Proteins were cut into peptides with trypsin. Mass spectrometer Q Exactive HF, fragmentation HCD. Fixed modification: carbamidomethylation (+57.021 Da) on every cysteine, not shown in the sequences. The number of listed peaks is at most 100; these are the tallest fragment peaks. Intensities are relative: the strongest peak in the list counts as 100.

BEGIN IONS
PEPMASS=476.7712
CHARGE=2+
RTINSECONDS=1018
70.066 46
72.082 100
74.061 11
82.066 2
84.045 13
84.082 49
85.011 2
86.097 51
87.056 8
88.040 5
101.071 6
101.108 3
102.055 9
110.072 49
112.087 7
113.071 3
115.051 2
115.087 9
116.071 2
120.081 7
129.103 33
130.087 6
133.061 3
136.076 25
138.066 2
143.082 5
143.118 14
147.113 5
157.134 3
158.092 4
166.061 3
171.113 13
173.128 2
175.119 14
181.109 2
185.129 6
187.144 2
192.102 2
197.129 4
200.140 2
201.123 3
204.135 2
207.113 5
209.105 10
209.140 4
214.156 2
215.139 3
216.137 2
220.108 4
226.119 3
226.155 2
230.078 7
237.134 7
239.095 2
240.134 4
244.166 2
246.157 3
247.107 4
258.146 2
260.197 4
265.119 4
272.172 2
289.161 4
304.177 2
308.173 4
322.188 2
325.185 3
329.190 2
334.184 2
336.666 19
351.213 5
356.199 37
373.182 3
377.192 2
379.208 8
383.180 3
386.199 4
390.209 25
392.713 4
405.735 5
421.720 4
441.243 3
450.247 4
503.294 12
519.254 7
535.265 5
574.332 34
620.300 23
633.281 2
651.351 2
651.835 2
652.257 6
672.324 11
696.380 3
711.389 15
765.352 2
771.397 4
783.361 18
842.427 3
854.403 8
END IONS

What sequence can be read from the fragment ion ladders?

With m/z 476.7712 and charge 2+, the precursor has a neutral mass of 951.528 Da.

y series (read from the C-terminus; start 19.018, water plus a proton):
y1 175.119: +156.101 = R
y? 289.161: +114.042 = perhaps N, or G + G
y? 390.209: +101.048 = T
y? 503.294: +113.085 = L/I
y? 574.332: +71.038 = A
y? 711.389: +137.057 = H
Final y -> MH+: 241.15 = a gap, perhaps L/I + Q

Beginning at a proton (1.007), read the b ions from the N-terminus:
b2 143.082: +142.075 = perhaps A + A
b4 379.208: +236.126 = a gap, perhaps H + V
b5 450.247: +71.039 = A

From b 143.082, y 711.389 and the neutral mass: 99.07 = V

Putting the steps together: [gap 142.075]VHALT[gap 114.042]R. This is not a full sequence. I and L are not distinguished.

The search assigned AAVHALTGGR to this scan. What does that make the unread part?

- AA: calculated 142.074, observed 142.075
- GG: calculated 114.043, observed 114.042
Its calculated mass is 951.525 Da, and the precursor gives 951.528.

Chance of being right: 99%
Peaks accounted for: y1 175.12, y3 289.16, y4 390.21, y5 503.29, y6 574.33, y7 711.39, y7++ 356.20, y8++ 405.74, b2 143.08, b4 379.21, b5 450.25, y1-NH3 158.09, y4-NH3 373.18, a2 115.09, a3 214.16, a4 351.21, int(GG-CO) 87.06, int(GG) 115.05, int(AV-CO) 143.12, int(AL-CO) 157.13, int(AV) 171.11, int(HA-CO) 181.11, int(AL) 185.13, int(LT-CO) 187.14, int(LT-H2O) 197.13, int(HA) 209.11, int(VH-CO) 209.14, int(LT) 215.14, int(VH) 237.13, int(AVH) 308.17, int(HAL) 322.19, Imm-V 72.08, Imm-T 74.06, Imm-L/I 86.10, Imm-H 110.07, Imm-R-NH3 112.09